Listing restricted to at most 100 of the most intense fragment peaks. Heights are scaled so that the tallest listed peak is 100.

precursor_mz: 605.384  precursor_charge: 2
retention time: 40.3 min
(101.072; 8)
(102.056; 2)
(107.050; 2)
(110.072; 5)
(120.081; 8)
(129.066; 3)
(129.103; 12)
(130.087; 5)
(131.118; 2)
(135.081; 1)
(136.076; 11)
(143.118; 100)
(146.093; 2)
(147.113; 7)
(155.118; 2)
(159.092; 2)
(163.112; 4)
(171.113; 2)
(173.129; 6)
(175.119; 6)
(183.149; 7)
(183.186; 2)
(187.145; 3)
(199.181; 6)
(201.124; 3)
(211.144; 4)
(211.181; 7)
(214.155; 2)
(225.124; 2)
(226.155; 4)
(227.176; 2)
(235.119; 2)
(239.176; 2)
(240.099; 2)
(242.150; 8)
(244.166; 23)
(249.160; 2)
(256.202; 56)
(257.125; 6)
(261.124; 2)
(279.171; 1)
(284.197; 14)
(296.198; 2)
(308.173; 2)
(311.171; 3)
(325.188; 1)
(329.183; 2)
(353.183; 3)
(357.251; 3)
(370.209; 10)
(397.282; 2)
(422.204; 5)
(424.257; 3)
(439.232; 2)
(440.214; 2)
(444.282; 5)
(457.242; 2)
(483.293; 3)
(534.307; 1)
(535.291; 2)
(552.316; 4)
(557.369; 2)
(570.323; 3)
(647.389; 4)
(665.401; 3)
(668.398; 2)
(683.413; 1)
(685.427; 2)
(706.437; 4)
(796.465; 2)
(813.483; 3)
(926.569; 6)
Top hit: (cam)-LLLQQISLPK - very likely, 90%
Modified residues: carbamidomethylation on the N-terminus; Theoretical neutral mass: 1208.7493 Da; Intensity explained: 74%; Backbone bonds with an ion: 9 of 9; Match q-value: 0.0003; From protein: Alpha-2-macroglobulin (A2M, F6RI47); Protein positions: 1300-1309; Observed mass: 1208.753 Da
Ions assigned: Q immonium (101.07), y1-H2O (129.10), y1-NH3 (130.09), a1 (143.12), y1 (147.11), b1 (171.11), internal IS-CO (173.13), internal LP-CO (183.15), internal LL-CO (199.18), internal IS (201.12), internal LP (211.14), internal LQ-CO (214.16), y2-H2O (226.16), internal LL (227.18), internal LQ (242.15), y2 (244.17), a2 (256.20), internal QQ (257.13), b2 (284.20), internal QIS-H2O (311.17), internal QIS (329.18), y3 (357.25), internal LQQ (370.21), b3 (397.28), y4 (444.28), internal QQIS (457.24), internal LLQQ (483.29), y5 (557.37), y6-NH3 (668.40), y6 (685.43), y7-NH3 (796.47), y7 (813.48), y8 (926.57)

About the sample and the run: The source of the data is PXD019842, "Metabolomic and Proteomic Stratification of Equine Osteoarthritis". The sample under study is from Equus caballus. Sample details: material: synovial fluid; extract: native (no depletion). The protease used was trypsin. The peptides were measured on Q Exactive.